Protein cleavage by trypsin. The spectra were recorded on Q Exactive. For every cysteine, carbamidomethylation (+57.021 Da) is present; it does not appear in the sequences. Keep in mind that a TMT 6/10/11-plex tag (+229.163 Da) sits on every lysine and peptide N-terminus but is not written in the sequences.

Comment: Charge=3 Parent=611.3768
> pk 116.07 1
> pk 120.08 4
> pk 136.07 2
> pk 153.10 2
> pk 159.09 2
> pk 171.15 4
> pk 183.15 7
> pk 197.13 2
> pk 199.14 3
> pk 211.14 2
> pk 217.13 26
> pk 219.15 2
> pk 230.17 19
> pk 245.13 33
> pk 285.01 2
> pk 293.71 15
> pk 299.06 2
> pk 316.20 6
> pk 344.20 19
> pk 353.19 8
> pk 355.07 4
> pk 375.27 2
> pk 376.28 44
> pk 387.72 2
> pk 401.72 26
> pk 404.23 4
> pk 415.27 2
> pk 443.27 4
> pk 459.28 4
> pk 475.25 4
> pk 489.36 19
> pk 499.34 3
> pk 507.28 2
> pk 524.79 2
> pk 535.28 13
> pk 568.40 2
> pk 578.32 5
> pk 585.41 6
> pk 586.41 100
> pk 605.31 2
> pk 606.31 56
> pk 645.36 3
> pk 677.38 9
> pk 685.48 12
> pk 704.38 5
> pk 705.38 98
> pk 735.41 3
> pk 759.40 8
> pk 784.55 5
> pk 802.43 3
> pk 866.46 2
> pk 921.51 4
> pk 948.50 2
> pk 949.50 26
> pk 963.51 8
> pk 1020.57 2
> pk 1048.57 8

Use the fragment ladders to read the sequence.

The neutral mass of the precursor (m/z 611.3768, 3+) is 1831.109 Da.

The y ions, taken from the C-terminus, build up from water plus a proton (19.018):
y1 376.28: +357.26 = K(+229.16)
y2 489.36: +113.08 = L/I
y3 586.41: +97.05 = P
y4 685.48: +99.07 = V
y5 784.55: +99.07 = V
MH+ minus the last y ion: 1047.57 = a gap that this step does not resolve

We read the b series from the N-terminus, starting from a proton (1.007):
b2 404.23: +403.22 = possibly S + S, after taking off the terminal +229.16
b3 535.28: +131.05 = M
b4 606.31: +71.03 = A
b5 705.38: +99.07 = V
b6 802.43: +97.05 = P
b7 949.50: +147.07 = F
b8 1048.57: +99.07 = V

Reading, N- to C-terminus: [403.22 Da]MAVPFVVVPLK (unresolved stretches are given as masses). Mass does not tell L from I, so L stands for either.

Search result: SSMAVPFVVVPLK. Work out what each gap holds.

403.22: (+229.16)-SS, 403.227 by calculation
The whole peptide comes to 1831.105 Da, against 1831.109 measured.

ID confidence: 0.99
Peak assignments:
ion	m/z
imm. F	120.08
int. VV-CO	171.15
int. PL-CO	183.15
int. VP	197.13
int. VV	199.14
int. PL	211.14
int. PF-CO	217.13
intact tag	230.17
int. PF	245.13
y3++	293.71
int. VPF	344.20
y1+	376.28
b2+	404.23
int. VPFV	443.27
y2+	489.36
a3+	507.28
b3+	535.28
y3-H2O+	568.40
a4+	578.32
y3+	586.41
b4+	606.31
a5+	677.38
y4+	685.48
b5+	705.38
y5+	784.55
b6+	802.43
a7+	921.51
b7+	949.50
b8+	1048.57